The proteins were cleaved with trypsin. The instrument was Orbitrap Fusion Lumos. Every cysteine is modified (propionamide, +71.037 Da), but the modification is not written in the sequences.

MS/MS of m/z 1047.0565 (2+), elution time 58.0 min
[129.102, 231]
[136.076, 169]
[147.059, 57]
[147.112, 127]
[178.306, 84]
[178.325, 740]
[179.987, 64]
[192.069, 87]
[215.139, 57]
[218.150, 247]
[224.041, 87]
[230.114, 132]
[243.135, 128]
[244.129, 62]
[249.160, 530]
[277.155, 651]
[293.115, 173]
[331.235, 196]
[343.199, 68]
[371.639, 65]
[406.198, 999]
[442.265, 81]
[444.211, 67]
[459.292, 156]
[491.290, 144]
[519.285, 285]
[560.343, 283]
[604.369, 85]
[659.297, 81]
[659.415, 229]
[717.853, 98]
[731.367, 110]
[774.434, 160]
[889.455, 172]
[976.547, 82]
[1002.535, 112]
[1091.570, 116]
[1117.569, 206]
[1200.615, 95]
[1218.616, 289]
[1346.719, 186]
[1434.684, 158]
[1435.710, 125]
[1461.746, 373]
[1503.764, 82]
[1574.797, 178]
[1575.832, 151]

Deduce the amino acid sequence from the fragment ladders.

The precursor ion at m/z 1047.0565 carries charge 2+, so its neutral mass is 2092.098 Da.

y ladder, starting at 19.018 for water plus a proton, read from the C-terminus:
y1 147.112: +128.094 = K
y2 218.150: +71.038 = A
y3 331.235: +113.085 = L/I
y4 459.292: +128.057 = Q
y5 560.343: +101.051 = T
y6 659.415: +99.072 = V
y7 774.434: +115.019 = D
y8 889.455: +115.021 = D
y9 1002.535: +113.080 = L/I
y10 1117.569: +115.034 = D
y11 1218.616: +101.047 = T
y12 1346.719: +128.103 = K
y13 1461.746: +115.027 = D
Mass difference, last y ion to MH+: 631.36 = unidentified residues

b series, N-terminal residue first, counted from a proton (1.007):
b2 277.155: +276.148 = tentatively L/I + Y, order unknown
b3 406.198: +129.043 = E
b4 519.285: +113.087 = L/I
b? 976.547: +457.262 = unidentified residues
b? 1091.570: +115.023 = D

From b 519.285, y 1461.746 and the neutral mass: 113.08 = L/I

So far the sequence reads <276.148>ELLDKTDLDDVTQLAK, with masses in place of the unread parts. L is written for L/I.

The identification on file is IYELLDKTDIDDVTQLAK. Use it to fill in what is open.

IY weighs 276.147, for the gap of 276.148.
The whole peptide comes to 2092.094 Da, against 2092.098 measured.

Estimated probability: 0.99
Peak annotations:
- 147.112: y1+
- 218.150: y2+
- 331.235: y3+
- 459.292: y4+
- 560.343: y5+
- 659.415: y6+
- 774.434: y7+
- 889.455: y8+
- 1002.535: y9+
- 1117.569: y10+
- 1218.616: y11+
- 1346.719: y12+
- 1461.746: y13+
- 731.367: y13++
- 1574.797: y14+
- 277.155: b2+
- 406.198: b3+
- 519.285: b4+
- 976.547: b8+
- 1091.570: b9+
- 1434.684: b12+
- 717.853: b12++
- 129.102: y1-H2O+
- 442.265: y4-NH3+
- 1200.615: y11-H2O+
- 249.160: a2+
- 491.290: a4+
- 215.139: EL-CO internal
- 230.114: TQ internal
- 243.135: EL internal
- 244.129: DK internal
- 293.115: YE internal
- 343.199: TQL internal
- 444.211: DVTQ internal
- 136.076: Y immonium